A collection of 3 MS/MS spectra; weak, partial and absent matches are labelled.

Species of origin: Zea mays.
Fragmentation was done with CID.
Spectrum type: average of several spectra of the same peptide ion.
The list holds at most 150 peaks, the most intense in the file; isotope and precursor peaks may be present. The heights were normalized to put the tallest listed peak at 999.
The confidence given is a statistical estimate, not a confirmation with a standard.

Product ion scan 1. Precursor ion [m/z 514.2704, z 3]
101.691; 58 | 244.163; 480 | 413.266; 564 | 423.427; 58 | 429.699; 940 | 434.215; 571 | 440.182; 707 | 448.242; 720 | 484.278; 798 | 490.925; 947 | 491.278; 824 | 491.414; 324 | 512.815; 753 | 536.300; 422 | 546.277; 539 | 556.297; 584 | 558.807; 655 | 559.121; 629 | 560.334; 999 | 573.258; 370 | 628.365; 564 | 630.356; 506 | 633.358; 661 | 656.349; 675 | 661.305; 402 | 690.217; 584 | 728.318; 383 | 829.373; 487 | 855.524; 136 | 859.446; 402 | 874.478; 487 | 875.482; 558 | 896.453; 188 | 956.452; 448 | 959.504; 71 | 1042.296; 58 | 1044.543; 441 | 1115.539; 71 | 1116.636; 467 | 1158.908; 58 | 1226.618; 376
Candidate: SALNQAAQEVVDAPK [90%]
Monoisotopic mass: 1539.7893 Da
Labelled peaks: y2 244.163 | y6 628.365 | b7 656.349 | b12 1226.618

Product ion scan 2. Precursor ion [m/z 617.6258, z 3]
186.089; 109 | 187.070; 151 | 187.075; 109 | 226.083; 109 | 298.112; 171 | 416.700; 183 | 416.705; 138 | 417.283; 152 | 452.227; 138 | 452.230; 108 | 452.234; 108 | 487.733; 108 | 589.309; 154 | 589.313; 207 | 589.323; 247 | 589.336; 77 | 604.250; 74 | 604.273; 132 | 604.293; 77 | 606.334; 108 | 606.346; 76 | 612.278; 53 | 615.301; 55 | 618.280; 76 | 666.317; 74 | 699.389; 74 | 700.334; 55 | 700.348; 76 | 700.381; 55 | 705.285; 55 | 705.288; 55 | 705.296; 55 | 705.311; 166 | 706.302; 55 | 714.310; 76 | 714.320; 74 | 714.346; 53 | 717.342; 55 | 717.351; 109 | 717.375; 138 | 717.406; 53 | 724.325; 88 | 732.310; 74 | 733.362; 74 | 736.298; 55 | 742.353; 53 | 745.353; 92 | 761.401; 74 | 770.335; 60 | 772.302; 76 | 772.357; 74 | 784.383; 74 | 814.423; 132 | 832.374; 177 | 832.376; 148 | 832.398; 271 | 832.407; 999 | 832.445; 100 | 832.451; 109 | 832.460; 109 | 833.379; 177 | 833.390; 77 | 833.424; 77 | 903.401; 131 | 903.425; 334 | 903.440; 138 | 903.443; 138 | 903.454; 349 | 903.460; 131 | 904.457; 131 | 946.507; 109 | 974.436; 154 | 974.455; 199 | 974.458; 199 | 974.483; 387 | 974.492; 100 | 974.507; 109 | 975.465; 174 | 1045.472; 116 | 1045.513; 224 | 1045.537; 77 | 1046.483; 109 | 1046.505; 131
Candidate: RIFGDQDAAATTTGNQQG [90%]
Monoisotopic mass: 1849.8555 Da
Labelled peaks: y2-H2O 186.089 | y2-NH3 187.070 | b7++ 416.700 | b8++ 452.227 | b9++ 487.733 | b5 589.309 | y6 604.273 | b12-H2O++ 615.301 | b13-NH3++ 666.317 | b6-NH3 700.348 | y7 705.311 | y7 iso1 706.302 | b6 717.375 | b7 832.398 | b8 903.425 | b9 974.458 | b10 1045.513 | b10 iso1 1046.505

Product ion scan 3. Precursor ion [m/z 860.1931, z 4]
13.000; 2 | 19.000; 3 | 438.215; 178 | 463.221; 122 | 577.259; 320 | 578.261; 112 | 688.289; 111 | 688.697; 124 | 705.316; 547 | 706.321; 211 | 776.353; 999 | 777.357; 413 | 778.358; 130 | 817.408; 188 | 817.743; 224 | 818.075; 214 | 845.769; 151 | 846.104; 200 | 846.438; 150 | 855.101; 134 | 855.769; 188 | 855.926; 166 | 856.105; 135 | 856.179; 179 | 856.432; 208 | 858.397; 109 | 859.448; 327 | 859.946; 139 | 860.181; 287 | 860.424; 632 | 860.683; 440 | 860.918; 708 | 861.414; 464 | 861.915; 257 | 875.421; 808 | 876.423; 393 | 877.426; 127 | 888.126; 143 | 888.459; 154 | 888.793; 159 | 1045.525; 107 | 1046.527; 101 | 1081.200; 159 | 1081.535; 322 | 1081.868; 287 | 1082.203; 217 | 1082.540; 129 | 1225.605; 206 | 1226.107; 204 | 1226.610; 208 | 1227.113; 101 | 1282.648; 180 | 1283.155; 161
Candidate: PVSTAVEGLEKPSEKPTQAIGTGDGIVAQNNSSR [60%]
Labelled peaks: y8++ 438.215 | y4 463.221 | y5 577.259 | y5 iso1 578.261 | y6-NH3 688.289 | y6 705.316 | y6 iso1 706.321 | y7 776.353 | y7 iso1 777.357 | y7 iso2 778.358 | b25+++ 817.408 | b25+++ iso1 817.743 | b25+++ iso2 818.075 | b26+++ 855.101 | precursor-NH3++++ 855.926 | precursor-NH3++++ iso1 856.179 | precursor-NH3++++ iso2 856.432 | y8-NH3 858.397 | precursor++++ 860.181 | precursor++++ iso1 860.424 | precursor++++ iso2 860.683 | y8 875.421 | y8 iso1 876.423 | y8 iso2 877.426 | b27+++ 888.126 | b27+++ iso1 888.459 | b27+++ iso2 888.793 | y10 1045.525 | y10 iso1 1046.527 | y32+++ 1081.200 | y32+++ iso1 1081.535 | y32+++ iso2 1081.868 | y32+++ iso3 1082.203 | b25++ 1225.605 | b25++ iso1 1226.107 | b25++ iso2 1226.610 | b25++ iso3 1227.113